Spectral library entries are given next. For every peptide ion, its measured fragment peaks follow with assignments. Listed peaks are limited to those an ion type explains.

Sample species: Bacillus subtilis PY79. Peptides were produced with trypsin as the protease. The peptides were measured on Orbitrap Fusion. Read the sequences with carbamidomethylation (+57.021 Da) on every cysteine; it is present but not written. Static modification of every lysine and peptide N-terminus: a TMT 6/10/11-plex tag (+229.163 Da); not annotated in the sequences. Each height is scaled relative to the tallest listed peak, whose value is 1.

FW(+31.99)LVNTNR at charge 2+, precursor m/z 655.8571
112.087/0.040 [imm R-NH3]
120.081/0.049 [imm F]
158.093/0.086 [y1-NH3+]
175.120/0.233 [y1+]
230.171/0.715 [whole tag]
272.137/0.083 [y2-NH3+]
289.163/0.042 [y2+]
349.245/0.198 [a1+]
373.185/0.037 [y3-NH3+]
377.240/0.293 [b1+]
390.211/0.043 [y3+]
487.228/0.089 [y4-NH3+]
504.255/0.086 [y4+]
577.300/0.076 [b2-H2O+]
595.310/0.569 [b2+]
603.324/0.111 [y5+]
646.854/0.070 [p-H2O++]
680.400/0.057 [a3+]
690.384/0.051 [b3-H2O+]
699.380/0.037 [y6-NH3+]
708.394/0.414 [b3+]
716.408/0.346 [y6+]
789.454/0.031 [b4-H2O+]
807.463/0.223 [b4+]
893.515/0.038 [a5+]
916.467/0.046 [y7-H2O+]
921.505/0.157 [b5+]
934.476/0.292 [y7+]
1310.708/1.000 [p+]
Assignment confidence: 90%